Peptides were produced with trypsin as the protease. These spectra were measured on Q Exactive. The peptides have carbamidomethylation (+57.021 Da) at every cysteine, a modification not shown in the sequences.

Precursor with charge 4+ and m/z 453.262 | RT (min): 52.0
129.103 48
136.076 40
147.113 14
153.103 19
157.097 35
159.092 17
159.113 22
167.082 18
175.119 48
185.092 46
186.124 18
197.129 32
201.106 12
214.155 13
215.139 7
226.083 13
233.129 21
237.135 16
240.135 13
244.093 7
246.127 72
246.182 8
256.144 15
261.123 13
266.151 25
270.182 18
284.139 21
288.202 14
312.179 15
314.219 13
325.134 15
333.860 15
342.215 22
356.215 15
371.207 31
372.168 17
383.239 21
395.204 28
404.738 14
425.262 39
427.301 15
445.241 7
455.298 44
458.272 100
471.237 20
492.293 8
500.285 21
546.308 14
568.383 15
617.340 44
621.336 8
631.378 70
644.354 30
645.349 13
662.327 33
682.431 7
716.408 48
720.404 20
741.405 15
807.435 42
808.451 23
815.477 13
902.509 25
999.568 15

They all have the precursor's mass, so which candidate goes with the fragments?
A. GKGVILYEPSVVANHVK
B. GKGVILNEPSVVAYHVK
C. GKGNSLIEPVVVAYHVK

Answer: B (GKGVILNEPSVVAYHVK). Count of matched b and y ions: 7 for A, 16 for B and 8 for C.

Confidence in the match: very strong
Assigned peaks:
129.103  y1-H2O
136.076  immonium Y
147.113  y1
186.124  b2
246.182  y2
270.182  int GVI
314.219  a4
333.860  y9 3+
342.215  b4
372.168  int AYH
383.239  y3
427.301  a5
455.298  b5
471.237  int VAYH
500.285  y9 2+
546.308  y4
568.383  b6
617.340  y5
682.431  b7
716.408  y6
815.477  y7
902.509  y8
999.568  y9